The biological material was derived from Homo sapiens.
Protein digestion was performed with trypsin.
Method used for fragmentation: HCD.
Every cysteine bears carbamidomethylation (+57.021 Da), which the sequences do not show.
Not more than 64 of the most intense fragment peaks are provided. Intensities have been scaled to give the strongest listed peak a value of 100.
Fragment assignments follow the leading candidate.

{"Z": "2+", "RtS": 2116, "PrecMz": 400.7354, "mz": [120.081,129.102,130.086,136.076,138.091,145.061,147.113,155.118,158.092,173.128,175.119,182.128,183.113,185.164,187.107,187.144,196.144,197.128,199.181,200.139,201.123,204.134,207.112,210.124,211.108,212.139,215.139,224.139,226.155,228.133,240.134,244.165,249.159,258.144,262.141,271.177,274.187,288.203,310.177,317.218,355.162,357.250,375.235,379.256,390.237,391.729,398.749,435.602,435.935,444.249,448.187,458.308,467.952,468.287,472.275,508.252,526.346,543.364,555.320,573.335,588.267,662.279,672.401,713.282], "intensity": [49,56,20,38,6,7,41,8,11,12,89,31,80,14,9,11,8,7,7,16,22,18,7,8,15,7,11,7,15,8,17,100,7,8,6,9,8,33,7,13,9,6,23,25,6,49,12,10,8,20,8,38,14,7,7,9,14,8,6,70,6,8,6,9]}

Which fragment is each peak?
175.119 (y1), 288.203 (y2), 458.308 (y4), 573.335 (y5), 672.401 (y6), 228.133 (b2), 158.092 (y1-NH3), 271.177 (y2-NH3), 555.320 (y5-H2O), 210.124 (b2-H2O), 211.108 (b2-NH3), 200.139 (a2), 391.729 (parent-H2O++)

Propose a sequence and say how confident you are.
  QVDGLIR, probability 0.98

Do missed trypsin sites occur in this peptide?
It has none.

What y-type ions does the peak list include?
y1, y2, y4, y5 and y6.